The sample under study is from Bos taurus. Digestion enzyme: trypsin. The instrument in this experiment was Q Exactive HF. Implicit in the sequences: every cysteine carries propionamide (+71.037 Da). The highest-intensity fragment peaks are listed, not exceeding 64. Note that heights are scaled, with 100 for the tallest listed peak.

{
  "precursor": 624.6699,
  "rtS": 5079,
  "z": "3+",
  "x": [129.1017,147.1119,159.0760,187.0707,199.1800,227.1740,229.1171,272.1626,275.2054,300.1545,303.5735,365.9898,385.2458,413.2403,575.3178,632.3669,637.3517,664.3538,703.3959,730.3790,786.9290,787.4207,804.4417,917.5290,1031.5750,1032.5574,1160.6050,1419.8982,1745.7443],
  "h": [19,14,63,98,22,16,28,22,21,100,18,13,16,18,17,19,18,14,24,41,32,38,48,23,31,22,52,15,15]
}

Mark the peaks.
129.1017	y1-H2O
147.1119	y1
159.0760	a2
187.0707	b2
199.1800	int. IL-CO
227.1740	int. IL
229.1171	int. LD
272.1626	a3
275.2054	y2
300.1545	b3
385.2458	a4
413.2403	b4
632.3669	y5
637.3517	y11(2+)
664.3538	y12-NH3(2+)
703.3959	y6
730.3790	y13(2+)
786.9290	y14(2+)
787.4207	y7-NH3
804.4417	y7
917.5290	y8
1031.5750	y9
1160.6050	y10

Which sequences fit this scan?
1. DAILDALENLTADELKK (confident)

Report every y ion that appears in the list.
y1, y2, y5, y6, y7, y8, y9, y10, y11, y13 and y14.

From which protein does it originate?
Apoptosis-associated speck-like protein containing a CARD (PYCARD, Q8HXK9), residues 6 to 22.

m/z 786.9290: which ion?
m/z 786.9290 corresponds to y14(2+), i.e. the last 14 residues (LDALENLTADELKK), charge 2+.